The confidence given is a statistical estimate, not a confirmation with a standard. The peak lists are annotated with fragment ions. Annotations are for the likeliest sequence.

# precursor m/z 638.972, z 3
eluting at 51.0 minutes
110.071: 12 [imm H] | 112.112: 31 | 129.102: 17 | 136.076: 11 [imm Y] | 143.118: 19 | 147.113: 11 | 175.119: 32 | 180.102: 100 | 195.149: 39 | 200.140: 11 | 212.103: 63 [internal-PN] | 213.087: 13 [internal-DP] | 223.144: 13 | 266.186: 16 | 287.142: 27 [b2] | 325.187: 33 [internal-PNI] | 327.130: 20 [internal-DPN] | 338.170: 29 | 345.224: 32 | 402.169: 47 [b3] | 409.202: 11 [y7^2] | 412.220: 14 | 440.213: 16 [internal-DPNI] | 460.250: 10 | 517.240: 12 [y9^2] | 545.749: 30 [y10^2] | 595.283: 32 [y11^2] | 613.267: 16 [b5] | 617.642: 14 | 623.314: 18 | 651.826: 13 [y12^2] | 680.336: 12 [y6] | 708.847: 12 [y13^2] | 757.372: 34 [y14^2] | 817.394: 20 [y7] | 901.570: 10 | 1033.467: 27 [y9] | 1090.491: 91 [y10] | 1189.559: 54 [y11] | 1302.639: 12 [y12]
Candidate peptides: {"[Acetyl]-IMDPNIVGSEHYDVARG": "99%"}
PTMs: acetylation on the N-terminus | Chemical formula: C82H127N23O28S | Calculated monoisotopic mass: 1913.8942 Da | Matched intensity: 60% | Bonds covered: 9 of 16 | From protein: ATP synthase F(1) complex subunit beta, mitochondrial (ATP5F1B, P06576) | Measured neutral mass: 1913.894 Da | Residues the ladder does not order: I1-M2, S9-E10, Y12-G17

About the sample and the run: Sample: Homo sapiens. Tandem mass spectra were obtained by HCD.